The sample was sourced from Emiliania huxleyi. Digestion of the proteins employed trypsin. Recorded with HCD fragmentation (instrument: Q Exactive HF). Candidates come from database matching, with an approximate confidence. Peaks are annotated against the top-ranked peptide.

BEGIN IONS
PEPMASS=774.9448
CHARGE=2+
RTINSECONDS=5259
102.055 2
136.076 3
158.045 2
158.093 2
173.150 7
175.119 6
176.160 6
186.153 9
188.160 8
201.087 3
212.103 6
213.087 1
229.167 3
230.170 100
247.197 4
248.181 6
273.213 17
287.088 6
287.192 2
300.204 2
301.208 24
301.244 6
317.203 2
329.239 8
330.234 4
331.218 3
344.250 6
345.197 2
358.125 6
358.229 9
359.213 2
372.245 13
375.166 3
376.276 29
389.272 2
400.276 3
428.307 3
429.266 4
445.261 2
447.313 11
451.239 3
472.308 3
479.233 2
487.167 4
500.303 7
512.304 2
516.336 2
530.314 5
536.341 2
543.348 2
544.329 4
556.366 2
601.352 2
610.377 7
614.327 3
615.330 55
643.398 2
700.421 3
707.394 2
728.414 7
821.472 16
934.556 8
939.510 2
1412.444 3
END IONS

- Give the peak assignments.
  136.076 is imm Y; 212.103 is internal PN; 230.170 is whole tag; 273.213 is a1; 301.208 is b1; 344.250 is a2; 372.245 is b2; 375.166 is internal PNY; 376.276 is y1; 447.313 is y2; 472.308 is a3; 500.303 is b3; 610.377 is y3; 615.330 is b4; 700.421 is a5; 707.394 is y4-NH3; 728.414 is b5; 821.472 is y5; 934.556 is y6; 939.510 is b7

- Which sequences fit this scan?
  (+229.16)-AAQDLPNYAK(+229.16)
Probability correct: 0.99

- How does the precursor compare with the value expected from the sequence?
  We calculate m/z 774.9429, so the error is +2.4 ppm.